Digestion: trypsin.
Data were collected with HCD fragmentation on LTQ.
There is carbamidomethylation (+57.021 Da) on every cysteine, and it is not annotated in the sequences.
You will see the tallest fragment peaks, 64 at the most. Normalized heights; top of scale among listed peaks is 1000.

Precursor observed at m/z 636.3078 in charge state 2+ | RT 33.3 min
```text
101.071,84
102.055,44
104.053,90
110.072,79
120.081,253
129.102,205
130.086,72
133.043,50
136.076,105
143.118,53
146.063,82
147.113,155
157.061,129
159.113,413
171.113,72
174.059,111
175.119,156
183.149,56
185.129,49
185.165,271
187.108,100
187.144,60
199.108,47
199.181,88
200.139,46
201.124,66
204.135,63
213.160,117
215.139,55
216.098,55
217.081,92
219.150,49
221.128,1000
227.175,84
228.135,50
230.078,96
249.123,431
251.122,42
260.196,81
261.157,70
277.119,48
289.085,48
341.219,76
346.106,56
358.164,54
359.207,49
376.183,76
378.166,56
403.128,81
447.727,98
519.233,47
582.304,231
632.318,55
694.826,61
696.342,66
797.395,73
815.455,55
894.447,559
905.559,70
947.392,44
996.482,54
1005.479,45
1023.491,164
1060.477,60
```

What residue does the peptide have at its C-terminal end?
That is arginine (R).

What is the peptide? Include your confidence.
TFEPTNPYFR [high]

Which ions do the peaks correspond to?
175.12 -> y1 +R, 582.30 -> y4 +PYF, 696.34 -> y5 +N, 797.40 -> y6 +T, 894.45 -> y7 +P, 447.73 -> y7++, 1023.49 -> y8 +E, 249.12 -> b2 +TF, 378.17 -> b3 +E, 1005.48 -> y8-H2O, 221.13 -> a2, 171.11 -> internal PT-CO, 199.11 -> internal PT, 216.10 -> internal TN, 277.12 -> internal FE, 102.06 -> E immonium, 120.08 -> F immonium, 136.08 -> Y immonium